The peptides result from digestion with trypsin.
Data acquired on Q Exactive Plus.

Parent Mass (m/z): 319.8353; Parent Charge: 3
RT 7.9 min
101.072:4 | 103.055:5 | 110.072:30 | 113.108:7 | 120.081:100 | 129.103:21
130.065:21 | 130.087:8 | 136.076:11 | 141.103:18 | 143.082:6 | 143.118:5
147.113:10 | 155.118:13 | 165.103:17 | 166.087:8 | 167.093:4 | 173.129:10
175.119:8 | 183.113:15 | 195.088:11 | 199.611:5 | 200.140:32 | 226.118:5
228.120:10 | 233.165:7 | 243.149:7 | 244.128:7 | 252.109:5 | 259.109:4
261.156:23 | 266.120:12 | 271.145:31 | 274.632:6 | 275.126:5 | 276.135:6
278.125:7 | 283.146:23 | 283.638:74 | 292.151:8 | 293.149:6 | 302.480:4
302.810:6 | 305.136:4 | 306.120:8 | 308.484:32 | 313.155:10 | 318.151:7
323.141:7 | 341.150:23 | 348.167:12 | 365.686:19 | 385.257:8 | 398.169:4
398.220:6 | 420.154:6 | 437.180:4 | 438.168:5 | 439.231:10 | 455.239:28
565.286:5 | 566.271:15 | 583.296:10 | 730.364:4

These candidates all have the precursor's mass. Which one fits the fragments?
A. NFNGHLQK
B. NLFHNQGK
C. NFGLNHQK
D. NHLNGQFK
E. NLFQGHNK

NLFQGHNK, choice E. Matching b and y ions: 1 for A, 5 for B, 1 for C, 2 for D and 9 for E.

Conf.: 99%
Peaks accounted for: 101.072 immonium Q | 110.072 immonium H | 120.081 immonium F | 129.103 y1-18 | 130.087 y1-17 | 147.113 y1 | 167.093 int(GH-28) | 195.088 int(GH) | 199.611 y3^2 | 200.140 a2 | 228.120 y4^2 | 244.128 y2-17 | 252.109 int(HN) | 261.156 y2 | 276.135 int(FQ) | 283.638 y5-17^2 | 292.151 y5^2 | 365.686 y6^2 | 455.239 y4 | 566.271 y5-17 | 583.296 y5 | 730.364 y6